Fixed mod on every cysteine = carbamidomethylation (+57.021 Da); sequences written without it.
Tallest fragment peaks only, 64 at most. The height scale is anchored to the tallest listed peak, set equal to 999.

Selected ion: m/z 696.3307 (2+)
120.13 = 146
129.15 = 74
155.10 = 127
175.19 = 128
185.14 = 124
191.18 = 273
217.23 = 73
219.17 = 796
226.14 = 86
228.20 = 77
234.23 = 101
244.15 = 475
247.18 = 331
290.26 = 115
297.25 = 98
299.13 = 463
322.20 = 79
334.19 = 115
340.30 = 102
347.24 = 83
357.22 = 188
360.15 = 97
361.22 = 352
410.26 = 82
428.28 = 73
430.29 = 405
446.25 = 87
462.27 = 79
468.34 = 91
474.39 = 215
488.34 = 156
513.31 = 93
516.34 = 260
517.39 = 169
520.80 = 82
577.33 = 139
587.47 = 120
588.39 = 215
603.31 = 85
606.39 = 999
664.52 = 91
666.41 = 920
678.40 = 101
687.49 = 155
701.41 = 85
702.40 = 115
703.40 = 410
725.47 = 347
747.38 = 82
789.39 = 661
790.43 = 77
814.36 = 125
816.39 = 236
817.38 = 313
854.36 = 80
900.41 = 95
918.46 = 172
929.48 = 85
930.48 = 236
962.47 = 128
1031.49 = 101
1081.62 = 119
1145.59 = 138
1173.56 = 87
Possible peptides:
  M[Oxidation]VNLEPDM[Oxidation]PVSK | secure, 99%
Calculated mass: 1390.6472 Da
Explained intensity: 36%
Backbone bonds with an ion: 7 of 11
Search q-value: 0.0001
Order taken from the database: M1-V2, P6-D7, P9-V10, S11-K12
Assignments: 120.13 (a1) | 129.15 (y1-H2O) | 217.23 (y2-NH3) | 219.17 (a2) | 234.23 (y2) | 247.18 (b2) | 361.22 (b3) | 430.29 (y4) | 446.25 (a4) | 474.39 (b4) | 516.34 (y9++) | 577.33 (y5) | 603.31 (b5) | 687.49 (p-H2O++) | 789.39 (y7) | 790.43 (y7 iso1) | 900.41 (y8-H2O) | 918.46 (y8) | 962.47 (b8) | 1031.49 (y9) | 1145.59 (y10)

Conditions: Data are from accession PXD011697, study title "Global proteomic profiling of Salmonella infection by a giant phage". Digestion: trypsin. Recorded on Orbitrap Fusion Lumos. Fragment masses are of low resolution, good to about 0.5 m/z.